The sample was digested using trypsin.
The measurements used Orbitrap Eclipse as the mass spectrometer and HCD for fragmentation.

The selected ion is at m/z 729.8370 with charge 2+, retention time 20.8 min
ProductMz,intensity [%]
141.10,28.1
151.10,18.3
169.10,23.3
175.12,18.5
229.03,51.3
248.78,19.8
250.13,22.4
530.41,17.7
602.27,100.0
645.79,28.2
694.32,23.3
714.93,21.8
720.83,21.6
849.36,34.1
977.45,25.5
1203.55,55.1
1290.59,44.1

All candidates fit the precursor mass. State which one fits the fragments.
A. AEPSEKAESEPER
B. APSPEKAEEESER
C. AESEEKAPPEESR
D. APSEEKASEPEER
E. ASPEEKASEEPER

Answer: B (APSPEKAEEESER).

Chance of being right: 99%
Assignments: 602.27 -> y10++; 1203.55 -> y10; 1290.59 -> y11; 849.36 -> y7; 645.79 -> y11++; 141.10 -> a2; 977.45 -> y8; 694.32 -> y12++; 169.10 -> b2; 720.83 -> p-H2O++; 175.12 -> y1